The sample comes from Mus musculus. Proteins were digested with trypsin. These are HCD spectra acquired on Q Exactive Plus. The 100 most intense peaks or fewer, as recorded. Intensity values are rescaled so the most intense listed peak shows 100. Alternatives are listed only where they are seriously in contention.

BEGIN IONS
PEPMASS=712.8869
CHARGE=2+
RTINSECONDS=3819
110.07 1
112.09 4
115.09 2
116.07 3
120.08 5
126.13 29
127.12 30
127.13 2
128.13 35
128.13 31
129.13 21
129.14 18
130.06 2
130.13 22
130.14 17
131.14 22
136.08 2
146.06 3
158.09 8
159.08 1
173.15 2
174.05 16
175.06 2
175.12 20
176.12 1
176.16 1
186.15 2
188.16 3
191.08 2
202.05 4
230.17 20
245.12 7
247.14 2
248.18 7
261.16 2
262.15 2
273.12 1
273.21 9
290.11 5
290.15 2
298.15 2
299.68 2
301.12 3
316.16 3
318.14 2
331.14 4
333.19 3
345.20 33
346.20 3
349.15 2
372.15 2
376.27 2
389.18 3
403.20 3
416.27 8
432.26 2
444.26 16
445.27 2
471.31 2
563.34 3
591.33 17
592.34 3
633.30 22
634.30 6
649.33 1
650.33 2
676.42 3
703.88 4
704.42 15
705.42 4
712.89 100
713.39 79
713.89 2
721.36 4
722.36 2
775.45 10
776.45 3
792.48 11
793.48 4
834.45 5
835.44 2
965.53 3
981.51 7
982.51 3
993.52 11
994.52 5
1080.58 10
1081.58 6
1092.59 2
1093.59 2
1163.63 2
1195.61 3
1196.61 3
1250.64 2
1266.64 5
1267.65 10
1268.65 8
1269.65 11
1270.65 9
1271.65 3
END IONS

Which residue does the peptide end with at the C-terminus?
Arginine (R).

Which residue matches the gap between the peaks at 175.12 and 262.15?
The match is serine (S): gap 87.03, residue mass 87.03.

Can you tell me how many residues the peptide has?
Residue count: 10.

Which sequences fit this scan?
(tmt)-DVFLAW(diox)VASR
Estimated confidence: highly likely, 90%
Lower-ranked matches: none close

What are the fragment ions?
R-17 immonium 112.09
F immonium 120.08
tag reporter 126.13
tag reporter 127.12
tag reporter 127.13
tag reporter 128.13
tag reporter 128.13
tag reporter 129.13
tag reporter 129.14
tag reporter 130.13
tag reporter 130.14
tag reporter 131.14
y1-17 158.09
AS internal 159.08
y1 175.12
y1 isotope 176.12
whole tag 230.17
y2-17 245.12
VF internal 247.14
FL internal 261.16
y2 262.15
AW(diox) internal 290.11
W(diox)V-28 internal 290.15
y3-17 316.16
W(diox)V internal 318.14
y3 333.19
b1 345.20
b1 isotope 346.20
AW(diox)V internal 389.18
LAW(diox) internal 403.20
a2 416.27
y4 432.26
b2 444.26
b2 isotope 445.27
a3 563.34
b3 591.33
b3 isotope 592.34
y5-17 633.30
y5-17 isotope 634.30
y5 650.33
a4 676.42
precursor-18^2+ 703.88
b4 704.42
b4 isotope 705.42
precursor^2+ 712.89
precursor^2+ isotope 713.39
precursor^2+ 2nd isotope 713.89
y6 721.36
y6 isotope 722.36
b5 775.45
b5 isotope 776.45
y7 834.45
y7 isotope 835.44
a6 965.53
y8 981.51
y8 isotope 982.51
b6 993.52
b6 isotope 994.52
y9 1080.58
y9 isotope 1081.58
b7 1092.59
b7 isotope 1093.59
b8 1163.63

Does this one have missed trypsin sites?
Count: 0.

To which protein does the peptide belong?
TOX high mobility group box family member 4 (Tox4, Q8BU11), residues 601 to 610.